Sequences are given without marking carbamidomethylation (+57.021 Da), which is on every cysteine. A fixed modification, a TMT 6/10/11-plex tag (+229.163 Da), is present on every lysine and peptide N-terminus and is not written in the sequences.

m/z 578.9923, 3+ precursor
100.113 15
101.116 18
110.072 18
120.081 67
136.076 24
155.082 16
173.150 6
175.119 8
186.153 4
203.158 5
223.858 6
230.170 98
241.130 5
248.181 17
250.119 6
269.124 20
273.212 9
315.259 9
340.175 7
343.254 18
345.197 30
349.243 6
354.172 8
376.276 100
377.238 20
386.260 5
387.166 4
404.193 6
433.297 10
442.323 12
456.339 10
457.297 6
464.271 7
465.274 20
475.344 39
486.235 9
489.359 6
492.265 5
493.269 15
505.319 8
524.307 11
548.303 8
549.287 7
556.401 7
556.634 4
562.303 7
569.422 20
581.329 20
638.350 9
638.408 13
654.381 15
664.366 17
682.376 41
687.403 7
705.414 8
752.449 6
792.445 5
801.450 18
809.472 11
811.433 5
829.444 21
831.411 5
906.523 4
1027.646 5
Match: FFGTFPGNYVK (confidence 99%)
Molecular formula: C80[13C]8H125N15[15N]2O19
Theoretical neutral mass: 1733.9547 Da
Precursor error: +0.2 ppm
Intensity explained: 59%
From protein: Sorbin and SH3 domain-containing protein 2 (Sorbs2, Q3UTJ2)
Organism: Mus musculus
Observed mass: 1733.955 Da
Order not fixed by the main ion series: none
Matched peaks:
120.081 → imm. F
136.076 → imm. Y
155.082 → internal-PG
230.170 → cleaved tag
269.124 → internal-PGN
349.243 → a1
376.276 → y1
377.238 → b1
475.344 → y2
524.307 → b2
581.329 → b3
638.408 → y3
654.381 → a4
664.366 → b4-H2O
682.376 → b4
752.449 → y4
792.445 → y5-NH3
801.450 → a5
809.472 → y5
811.433 → b5-H2O
829.444 → b5
906.523 → y6

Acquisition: Biological source: Mus musculus. The study examines how protein isoform usage in the mouse heart changes with age and with isoproterenol-induced pathological hypertrophy, compared with the fetal gene program. Adult and aged mice of both sexes received saline or isoproterenol by osmotic pump for 7 or 14 days. Left ventricle proteomes were multiplexed with TMT 10-plex. Recorded for this sample: strain: C57BL/6J; material: heart left ventricle. Proteins were proteolysed with trypsin. The peptide ions were fragmented by HCD; the mass spectrometer was Q Exactive.